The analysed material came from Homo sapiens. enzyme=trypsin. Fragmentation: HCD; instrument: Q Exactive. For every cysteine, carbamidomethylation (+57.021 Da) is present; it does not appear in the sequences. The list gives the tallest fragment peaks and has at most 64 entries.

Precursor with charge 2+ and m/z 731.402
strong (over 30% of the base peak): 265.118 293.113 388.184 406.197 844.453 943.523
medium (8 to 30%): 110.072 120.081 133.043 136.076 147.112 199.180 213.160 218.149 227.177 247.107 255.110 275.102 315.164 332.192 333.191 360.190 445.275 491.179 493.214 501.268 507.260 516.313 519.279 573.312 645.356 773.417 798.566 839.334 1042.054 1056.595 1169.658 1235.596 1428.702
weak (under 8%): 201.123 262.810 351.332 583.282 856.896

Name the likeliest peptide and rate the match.
EYLIVAQEALNAK (firm)

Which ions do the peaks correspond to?
- imm(Y), 136.08
- y1, 147.11
- LI-CO internal, 199.18
- y2-NH3, 201.12
- IV internal, 213.16
- y2, 218.15
- LI internal, 227.18
- a2, 265.12
- b2-H2O, 275.10
- b2, 293.11
- y3-NH3, 315.16
- y3, 332.19
- b3-H2O, 388.18
- b3, 406.20
- y4, 445.28
- b4-H2O, 501.27
- y5, 516.31
- b4, 519.28
- y6, 645.36
- y7, 773.42
- y8, 844.45
- y9, 943.52
- y10, 1056.60

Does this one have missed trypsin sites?
It has none.

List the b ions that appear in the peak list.
b2, b3 and b4.

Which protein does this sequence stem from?
Protein WWC3 (WWC3, Q9ULE0), residues 151 to 163.